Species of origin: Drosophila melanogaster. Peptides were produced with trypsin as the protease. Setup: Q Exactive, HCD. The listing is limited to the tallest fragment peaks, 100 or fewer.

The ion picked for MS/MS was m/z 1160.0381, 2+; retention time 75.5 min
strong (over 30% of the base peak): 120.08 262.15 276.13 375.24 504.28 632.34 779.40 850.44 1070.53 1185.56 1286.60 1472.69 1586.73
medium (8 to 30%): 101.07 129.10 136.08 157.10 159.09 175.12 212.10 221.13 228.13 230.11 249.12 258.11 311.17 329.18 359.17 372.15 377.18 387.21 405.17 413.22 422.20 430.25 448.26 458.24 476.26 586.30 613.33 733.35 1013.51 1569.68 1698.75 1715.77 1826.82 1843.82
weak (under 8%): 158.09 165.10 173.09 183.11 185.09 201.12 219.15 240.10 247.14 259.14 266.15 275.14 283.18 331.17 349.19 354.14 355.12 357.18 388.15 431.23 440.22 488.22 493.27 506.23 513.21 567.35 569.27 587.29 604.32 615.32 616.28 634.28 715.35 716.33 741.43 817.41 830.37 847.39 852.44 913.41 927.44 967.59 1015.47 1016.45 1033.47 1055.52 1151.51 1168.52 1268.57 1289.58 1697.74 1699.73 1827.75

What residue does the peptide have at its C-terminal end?
Arginine, i.e. R.

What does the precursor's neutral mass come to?
By the relation M = (m/z − 1.00728) × 2, M is 2318.062 Da.

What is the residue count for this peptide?
20 amino acid residues.

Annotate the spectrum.
  175.12 y(1) +R
  262.15 y(2) +S
  375.24 y(3) +L
  504.28 y(4) +E
  632.34 y(5) +Q
  779.40 y(6) +F
  850.44 y(7) +A
  1013.51 y(8) +Y
  1070.53 y(9) +G
  1185.56 y(10) +D
  1286.60 y(11) +T
  1472.69 y(12) +W
  1586.73 y(13) +N
  1715.77 y(14) +E
  1843.82 y(15) +Q
  157.10 b(2) +VG
  228.13 b(3) +A
  329.18 b(4) +T
  476.26 b(5) +F
  733.35 b(7) +QE
  847.39 b(8) +N
  1033.47 b(9) +W
  158.09 y(1)-NH3
  1168.52 y(10)-NH3
  1569.68 y(13)-NH3
  1698.75 y(14)-NH3
  913.41 y(15)-H2O^2
  311.17 b(4)-H2O
  458.24 b(5)-H2O
  586.30 b(6)-H2O
  587.29 b(6)-NH3
  715.35 b(7)-H2O
  830.37 b(8)-NH3
  1015.47 b(9)-H2O
  1016.45 b(9)-NH3
  129.10 a(2)
  173.09 int. AT
  183.11 int. LS-H2O
  201.12 int. LS
  212.10 int. GAT-H2O
  221.13 int. TF-CO
  230.11 int. GAT
  240.10 int. QE-H2O
  249.12 int. TF
  258.11 int. QE
  276.13 int. FQ
  354.14 int. QEN-H2O
  359.17 int. TFQ-H2O
  372.15 int. QEN
  377.18 int. TFQ
  405.17 int. FQE
  506.23 int. TFQE
  101.07 imm. Q
  120.08 imm. F
  136.08 imm. Y
  159.09 imm. W

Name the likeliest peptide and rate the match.
VGATFQENWTDGYAFQELSR
Probability correct: 99%

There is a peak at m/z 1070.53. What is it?
The peak at m/z 1070.53 belongs to y(9), i.e. the last 9 residues (GYAFQELSR), charge 1+.

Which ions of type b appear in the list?
b2, b3, b4, b5, b7, b8 and b9.

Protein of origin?
non-specific serine/threonine protein kinase (Tlk, B7Z126), residues 877 to 896 (other genes whose proteins hold it: 3).